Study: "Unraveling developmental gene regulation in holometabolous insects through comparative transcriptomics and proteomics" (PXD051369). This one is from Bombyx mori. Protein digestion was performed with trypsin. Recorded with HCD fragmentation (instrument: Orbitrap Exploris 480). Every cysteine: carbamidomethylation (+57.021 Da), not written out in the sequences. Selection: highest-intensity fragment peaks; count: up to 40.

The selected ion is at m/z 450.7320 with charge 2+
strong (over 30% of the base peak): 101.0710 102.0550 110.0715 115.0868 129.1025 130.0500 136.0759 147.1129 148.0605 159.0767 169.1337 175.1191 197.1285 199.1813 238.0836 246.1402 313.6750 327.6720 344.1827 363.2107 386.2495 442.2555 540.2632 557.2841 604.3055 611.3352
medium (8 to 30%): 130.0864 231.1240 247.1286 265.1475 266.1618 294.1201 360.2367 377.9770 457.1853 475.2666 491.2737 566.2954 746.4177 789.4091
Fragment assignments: y1+ +E 148.06 | y2+ +V 247.13 | y3+ +P 344.18 | b2+ +KH 266.16 | b4+ +QY 557.28 | b5++ +P 327.67 | y1-H2O+ 130.05 | b4-NH3+ 540.26 | immonium Q 101.07 | immonium E 102.06 | immonium H 110.07 | immonium Y 136.08
Plausible peptides:
* KHQYPVE	0.95
Modifications: none
Calculated monoisotopic mass: 899.4501 Da
Explained intensity: 33%
Bond coverage: 4 of 6
Protein match: Egg-specific protein (693022, Q17219)
Taxon: Bombyx mori
Observed mass: 899.449 Da
Stretches of unproven order: K1-H2, Q3-Y4